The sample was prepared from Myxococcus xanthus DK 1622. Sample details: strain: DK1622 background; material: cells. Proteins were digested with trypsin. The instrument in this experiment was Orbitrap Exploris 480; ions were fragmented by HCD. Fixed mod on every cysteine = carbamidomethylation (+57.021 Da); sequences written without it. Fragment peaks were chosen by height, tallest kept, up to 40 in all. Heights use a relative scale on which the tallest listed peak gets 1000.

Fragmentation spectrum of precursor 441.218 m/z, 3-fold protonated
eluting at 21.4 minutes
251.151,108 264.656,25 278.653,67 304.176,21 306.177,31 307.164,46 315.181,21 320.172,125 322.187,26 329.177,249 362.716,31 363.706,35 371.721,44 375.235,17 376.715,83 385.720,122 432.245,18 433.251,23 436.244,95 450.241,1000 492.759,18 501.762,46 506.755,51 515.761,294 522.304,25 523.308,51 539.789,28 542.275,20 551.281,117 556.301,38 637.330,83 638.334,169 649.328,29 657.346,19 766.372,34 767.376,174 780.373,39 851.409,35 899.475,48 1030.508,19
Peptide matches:
* HIAPHTLEMAAM (prob. 99%)
Modifications: none
Molecular formula: C57H92N16O16S2
Monoisotopic mass: 1320.6319 Da
Intensity explained: 68%
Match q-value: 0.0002
Protein match: PrkA protein (prkA, Q1D060)
Position in protein: 395-406
Termini: one end was not made by the enzyme
Order not shown by the fragments: H1-I2, P4-H5, A11-M12
Assignments:
251.151,108[b2] 264.656,25[?] 278.653,67[b5^2] 304.176,21[b3-H2O] 306.177,31[?] 307.164,46[?] 315.181,21[?] 320.172,125[b6-H2O^2] 322.187,26[b3] 329.177,249[b6^2] 362.716,31[?] 363.706,35[?] 371.721,44[?] 375.235,17[?] 376.715,83[b7-H2O^2] 385.720,122[b7^2] 432.245,18[?] 433.251,23[?] 436.244,95[?] 450.241,1000[b8^2] 492.759,18[?] 501.762,46[?] 506.755,51[b9-H2O^2] 515.761,294[b9^2] 522.304,25[?] 523.308,51[?] 539.789,28[?] 542.275,20[b10-H2O^2] 551.281,117[b10^2] 556.301,38[b5] 637.330,83[?] 638.334,169[?] 649.328,29[?] 657.346,19[b6] 766.372,34[?] 767.376,174[?] 780.373,39[?] 851.409,35[?] 899.475,48[b8] 1030.508,19[b9]